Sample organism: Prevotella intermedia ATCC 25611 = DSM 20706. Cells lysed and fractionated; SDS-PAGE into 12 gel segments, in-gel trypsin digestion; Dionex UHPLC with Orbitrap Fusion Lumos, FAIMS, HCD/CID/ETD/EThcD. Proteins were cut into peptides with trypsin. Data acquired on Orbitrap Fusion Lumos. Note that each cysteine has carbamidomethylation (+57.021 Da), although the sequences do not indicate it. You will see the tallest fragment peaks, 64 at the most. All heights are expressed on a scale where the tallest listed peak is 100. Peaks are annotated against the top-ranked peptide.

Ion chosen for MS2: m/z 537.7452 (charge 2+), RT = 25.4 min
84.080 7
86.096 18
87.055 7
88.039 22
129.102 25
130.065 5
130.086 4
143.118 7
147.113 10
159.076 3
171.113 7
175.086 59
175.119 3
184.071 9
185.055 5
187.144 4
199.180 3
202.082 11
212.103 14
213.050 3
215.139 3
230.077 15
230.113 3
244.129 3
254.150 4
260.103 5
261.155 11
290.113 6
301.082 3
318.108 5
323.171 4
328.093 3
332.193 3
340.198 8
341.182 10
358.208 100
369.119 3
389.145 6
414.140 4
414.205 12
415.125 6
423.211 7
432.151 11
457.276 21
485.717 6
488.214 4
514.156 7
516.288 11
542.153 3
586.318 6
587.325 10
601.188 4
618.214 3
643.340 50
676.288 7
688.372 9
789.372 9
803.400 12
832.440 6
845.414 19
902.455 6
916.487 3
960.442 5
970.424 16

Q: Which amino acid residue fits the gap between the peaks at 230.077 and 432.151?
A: Observed difference: 202.074. Matching residue: tryptophan (W) with oxidation. Residue mass: 202.074.

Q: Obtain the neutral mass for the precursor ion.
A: First m/z − 1.00728, then × 2: 1073.476 Da.

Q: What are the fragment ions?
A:
147.113  y1
261.155  y2
358.208  y3
457.276  y4
586.318  y5
643.340  y6
845.414  y7
423.211  y7^2+
960.442  y8
230.077  b2
432.151  b3
618.214  b5
129.102  y1-H2O
130.086  y1-NH3
244.129  y2-NH3
340.198  y3-H2O
341.182  y3-NH3
414.205  y7-H2O^2+
213.050  b2-NH3
414.140  b3-H2O
415.125  b3-NH3
601.188  b5-NH3
87.055  a1
202.082  a2
212.103  internal-PN
260.103  internal-W[Oxidation]G
290.113  internal-DW[Oxidation]-CO
318.108  internal-DW[Oxidation]
389.145  internal-W[Oxidation]GE
488.214  internal-W[Oxidation]GEV
84.080  K-NH3 immonium
88.039  D immonium

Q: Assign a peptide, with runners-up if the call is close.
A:
1. NDW[Oxidation]GEVPNK (strong, 90%)

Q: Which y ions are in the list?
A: y1, y2, y3, y4, y5, y6, y7 and y8.